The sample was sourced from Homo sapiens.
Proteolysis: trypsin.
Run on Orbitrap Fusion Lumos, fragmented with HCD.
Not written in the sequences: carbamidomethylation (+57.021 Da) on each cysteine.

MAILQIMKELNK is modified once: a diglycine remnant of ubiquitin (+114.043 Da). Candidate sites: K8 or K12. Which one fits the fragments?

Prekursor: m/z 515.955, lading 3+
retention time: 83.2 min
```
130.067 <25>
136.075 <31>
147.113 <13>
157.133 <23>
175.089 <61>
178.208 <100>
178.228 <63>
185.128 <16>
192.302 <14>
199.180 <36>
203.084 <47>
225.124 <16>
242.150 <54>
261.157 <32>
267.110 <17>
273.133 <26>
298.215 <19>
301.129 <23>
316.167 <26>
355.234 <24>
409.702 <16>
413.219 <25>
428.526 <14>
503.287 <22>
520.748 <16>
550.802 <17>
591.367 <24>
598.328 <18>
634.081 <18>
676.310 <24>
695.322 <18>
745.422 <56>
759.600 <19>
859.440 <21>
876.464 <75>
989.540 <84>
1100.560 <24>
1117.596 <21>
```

The ion evidence from y1 at 147.113 and y4 at 503.287 matches a modified K8 and not a modification on K12. The site of modification is K8; the peptide is MAILQIMK(+114.04)ELNK.

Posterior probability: 99%
Fragment annotation: y1 = 147.113, y2 = 261.157, y4 = 503.287, y5 = 745.422, y6 = 876.464, y7 = 989.540, y8 = 1117.596, b2 = 203.084, b3 = 316.167, y6-NH3 = 859.440, y8-NH3 = 1100.560, y8-NH3^2 = 550.802, a2 = 175.089, int AI-CO = 157.133, int AI = 185.128, int LQ = 242.150, int AIL = 298.215, int ILQ = 355.234